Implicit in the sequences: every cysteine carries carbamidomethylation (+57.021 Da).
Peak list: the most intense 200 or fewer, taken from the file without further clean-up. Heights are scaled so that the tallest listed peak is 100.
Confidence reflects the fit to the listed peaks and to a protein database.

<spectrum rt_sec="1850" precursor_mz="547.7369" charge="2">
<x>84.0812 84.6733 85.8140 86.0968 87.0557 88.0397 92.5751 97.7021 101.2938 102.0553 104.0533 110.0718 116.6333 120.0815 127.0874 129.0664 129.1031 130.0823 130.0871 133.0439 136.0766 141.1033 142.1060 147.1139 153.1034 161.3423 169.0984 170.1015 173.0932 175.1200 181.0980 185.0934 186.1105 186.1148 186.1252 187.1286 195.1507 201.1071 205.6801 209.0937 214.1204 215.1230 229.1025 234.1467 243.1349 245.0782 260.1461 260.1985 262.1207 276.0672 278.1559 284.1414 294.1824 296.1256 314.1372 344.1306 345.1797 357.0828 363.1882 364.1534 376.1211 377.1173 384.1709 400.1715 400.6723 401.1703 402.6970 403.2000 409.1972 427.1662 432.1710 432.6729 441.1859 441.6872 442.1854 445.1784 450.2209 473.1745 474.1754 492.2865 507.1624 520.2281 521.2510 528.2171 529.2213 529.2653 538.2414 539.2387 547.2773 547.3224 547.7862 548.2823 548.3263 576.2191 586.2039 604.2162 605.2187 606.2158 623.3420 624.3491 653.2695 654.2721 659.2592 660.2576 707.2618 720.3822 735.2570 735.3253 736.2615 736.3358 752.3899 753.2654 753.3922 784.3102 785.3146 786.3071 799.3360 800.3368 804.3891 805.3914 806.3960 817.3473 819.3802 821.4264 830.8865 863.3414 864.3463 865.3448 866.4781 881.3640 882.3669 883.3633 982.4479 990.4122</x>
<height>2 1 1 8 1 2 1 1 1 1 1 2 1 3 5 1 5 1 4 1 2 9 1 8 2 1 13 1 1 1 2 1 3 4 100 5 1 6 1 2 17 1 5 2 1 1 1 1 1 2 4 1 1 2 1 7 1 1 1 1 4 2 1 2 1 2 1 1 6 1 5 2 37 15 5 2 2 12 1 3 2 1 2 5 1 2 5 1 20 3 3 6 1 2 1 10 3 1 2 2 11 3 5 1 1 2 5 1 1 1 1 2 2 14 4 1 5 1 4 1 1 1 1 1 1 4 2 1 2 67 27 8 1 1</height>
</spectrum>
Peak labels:
  147.11 y1 +K
  278.16 y2 +M
  409.20 y3 +M
  538.24 y4 +E
  653.27 y5 +D
  784.31 y6 +M
  881.36 y7 +P
  441.19 y7++
  214.12 b2 +NV
  129.10 y1-H2O
  130.09 y1-NH3
  260.15 y2-H2O
  520.23 y4-H2O
  87.06 a1
  186.13 a2
  201.11 internal-PM-CO
  229.10 internal-PM
  245.08 internal-DE
  344.13 internal-PMD
  376.12 internal-MDE
  473.17 internal-PMDE
  507.16 internal-MDEM
  604.22 internal-PMDEM
  735.26 internal-PMDEMM
  84.08 K-NH3 immonium
  88.04 D immonium
  102.06 E immonium
  104.05 M immonium
  187.13 a2 isotope
  215.12 b2 isotope
  441.69 y7++ isotope
  442.19 y7++ 2nd isotope
  474.18 internal-PMDE isotope
  605.22 internal-PMDEM isotope
  654.27 y5 isotope
  736.26 internal-PMDEMM isotope
  785.31 y6 isotope
  882.37 y7 isotope
  883.36 y7 2nd isotope
Proposed sequence: NVPMDEMMK 99%
Matched intensity: 67%; Bonds covered: 7 of 8; Observed mass: 1093.459 Da

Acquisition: Sample from Prevotella intermedia ATCC 25611 = DSM 20706. Experimental condition: strain: ATCC 25611. Peptides were generated by digestion with trypsin. What were the spectra measured on? Orbitrap Fusion Lumos.